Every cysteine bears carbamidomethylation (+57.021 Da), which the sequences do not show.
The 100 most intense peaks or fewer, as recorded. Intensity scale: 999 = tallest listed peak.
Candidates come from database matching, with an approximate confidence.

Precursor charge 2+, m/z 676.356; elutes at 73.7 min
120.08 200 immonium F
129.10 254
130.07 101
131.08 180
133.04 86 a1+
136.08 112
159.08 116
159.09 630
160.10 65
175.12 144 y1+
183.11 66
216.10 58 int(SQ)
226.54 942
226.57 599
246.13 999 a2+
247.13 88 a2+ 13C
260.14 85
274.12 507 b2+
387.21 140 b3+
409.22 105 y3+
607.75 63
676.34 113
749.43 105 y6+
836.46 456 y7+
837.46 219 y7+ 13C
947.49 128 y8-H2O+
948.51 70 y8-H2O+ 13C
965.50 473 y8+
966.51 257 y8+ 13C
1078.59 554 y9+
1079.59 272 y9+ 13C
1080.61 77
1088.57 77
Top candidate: CLLESQVLSFR
Estimated confidence: confident
Modified residues: only the fixed ones
Explained intensity: 58%
Bonds covered: 6 of 10
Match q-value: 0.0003
Precursor neutral mass: 1350.697 Da
Stretches of unproven order: C1-L2, Q6-L8, S9-F10

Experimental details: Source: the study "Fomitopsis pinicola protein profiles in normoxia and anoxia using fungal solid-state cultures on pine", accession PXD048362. The sample was obtained from Fomitopsis pinicola. Proteins run briefly into SDS-PAGE, excised as a single band, trypsin digested; peptides analysed by LC-MS/MS on an Orbitrap (Q-Exactive HF / Exploris 480). Proteins were digested with trypsin. The instrument was Orbitrap Exploris 480.